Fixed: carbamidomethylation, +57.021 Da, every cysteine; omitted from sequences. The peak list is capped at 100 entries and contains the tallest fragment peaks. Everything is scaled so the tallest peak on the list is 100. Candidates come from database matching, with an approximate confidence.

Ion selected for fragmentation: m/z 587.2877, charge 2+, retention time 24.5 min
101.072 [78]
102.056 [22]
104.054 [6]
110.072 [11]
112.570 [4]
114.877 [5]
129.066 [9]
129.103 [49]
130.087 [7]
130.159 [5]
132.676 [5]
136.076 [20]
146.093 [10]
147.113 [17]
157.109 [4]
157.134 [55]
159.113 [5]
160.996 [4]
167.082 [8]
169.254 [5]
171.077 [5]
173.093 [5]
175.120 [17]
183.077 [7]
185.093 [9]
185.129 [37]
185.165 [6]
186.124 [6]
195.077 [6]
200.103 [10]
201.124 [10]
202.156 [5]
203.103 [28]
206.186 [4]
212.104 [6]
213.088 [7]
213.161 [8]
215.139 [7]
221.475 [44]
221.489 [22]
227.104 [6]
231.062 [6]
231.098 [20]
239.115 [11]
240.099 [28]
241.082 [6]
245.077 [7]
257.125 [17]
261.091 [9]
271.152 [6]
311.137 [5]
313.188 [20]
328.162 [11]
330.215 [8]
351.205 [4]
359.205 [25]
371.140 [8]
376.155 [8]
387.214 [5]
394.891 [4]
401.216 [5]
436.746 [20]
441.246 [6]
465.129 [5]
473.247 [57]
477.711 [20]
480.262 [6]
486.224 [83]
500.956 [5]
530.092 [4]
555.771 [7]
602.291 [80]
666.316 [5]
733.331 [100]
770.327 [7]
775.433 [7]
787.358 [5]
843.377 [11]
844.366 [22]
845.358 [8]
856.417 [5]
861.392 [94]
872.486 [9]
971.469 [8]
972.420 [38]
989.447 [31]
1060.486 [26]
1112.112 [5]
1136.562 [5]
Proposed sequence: LAQQMENRPS (prob. 0.99)
Share of listed intensity explained: 60% | Backbone bonds with an ion: 8 of 9 | Protein match: Chromatin target of PRMT1 protein (CHTOP, Q9Y3Y2) | Position in protein: 55-64 | Stretches of unproven order: P9-S10
Ions assigned:
- Q immonium, 101.072
- E immonium, 102.056
- M immonium, 104.054
- a2, 157.134
- y2-H2O, 185.093
- b2, 185.129
- int(AQ), 200.103
- y2, 203.103
- int(QQ), 257.125
- int(ME), 261.091
- int(NR), 271.152
- b3, 313.188
- int(AQQ), 328.162
- y3, 359.205
- b4, 441.246
- y4, 473.247
- y8-H2O(2+), 486.224
- y5, 602.291
- y6, 733.331
- y7-H2O, 843.377
- y7-NH3, 844.366
- y7, 861.392
- b8, 971.469
- y8-NH3, 972.420
- y8, 989.447
- y9, 1060.486

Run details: Organism: Homo sapiens. Conditions of this sample: material: bladder tissue; method: LC-MS/MS, Q Exactive HF. Fragmentation was done with HCD.